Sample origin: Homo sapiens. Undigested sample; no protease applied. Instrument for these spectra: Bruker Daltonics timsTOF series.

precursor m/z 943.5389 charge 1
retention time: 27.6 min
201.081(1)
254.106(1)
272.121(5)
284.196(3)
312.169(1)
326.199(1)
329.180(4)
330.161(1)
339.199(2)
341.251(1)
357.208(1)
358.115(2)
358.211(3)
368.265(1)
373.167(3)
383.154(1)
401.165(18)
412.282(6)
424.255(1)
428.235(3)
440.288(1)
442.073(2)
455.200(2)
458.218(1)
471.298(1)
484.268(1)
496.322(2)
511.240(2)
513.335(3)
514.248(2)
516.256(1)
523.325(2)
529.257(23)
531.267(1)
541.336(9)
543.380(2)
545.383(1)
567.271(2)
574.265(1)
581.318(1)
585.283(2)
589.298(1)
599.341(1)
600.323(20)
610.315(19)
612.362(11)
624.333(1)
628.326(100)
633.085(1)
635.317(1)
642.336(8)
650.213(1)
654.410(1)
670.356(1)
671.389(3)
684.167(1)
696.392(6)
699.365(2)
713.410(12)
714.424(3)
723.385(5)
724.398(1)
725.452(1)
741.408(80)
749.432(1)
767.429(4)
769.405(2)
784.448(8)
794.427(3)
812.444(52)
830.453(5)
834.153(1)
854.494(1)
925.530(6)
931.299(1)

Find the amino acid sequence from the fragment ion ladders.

Given a precursor m/z of 943.5389 and a charge of 1+, the neutral mass equals 942.532 Da.

b series, reading in from the N-terminus, initial value a proton (1.007):
b2 201.081: +200.074 = perhaps A + E, or C + P (order unknown)
b3 272.121: +71.040 = A
b4 401.165: +129.044 = E
b5 529.257: +128.092 = K
b6 628.326: +99.069 = V
b7 741.408: +113.082 = L/I
b8 812.444: +71.036 = A
Between the last b ion and the whole peptide (MH+ - H2O): 113.08 = L/I

Putting the steps together: [200.074]AEKVLAL. This is not a full sequence. Mass does not tell L from I, so L stands for either.

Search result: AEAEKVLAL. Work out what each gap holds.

AE weighs 200.080, for the gap of 200.074.
Whole peptide: calculated 942.539 Da, measured 942.532.

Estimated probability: 0.99
Peak annotations: b6 = 628.326; b7 = 741.408; b8 = 812.444; b5 = 529.257; a6 = 600.323; b6-H2O = 610.315; b4 = 401.165; a7 = 713.410; a8 = 784.448; p-H2O = 925.530; internal KVLA = 412.282; b3 = 272.121; internal AEK = 329.180; b8-H2O = 794.427; a4 = 373.167; internal VLA = 284.196; a7 isotope = 714.424; internal EKV-H2O = 339.199; b5-H2O = 511.240; y5 = 543.380; internal EKV = 357.208; b4-H2O = 383.154; b2 = 201.081; y8-H2O = 854.494; internal KVL = 341.251; y6-H2O = 654.410; y7-H2O = 725.452; internal EAEK = 458.218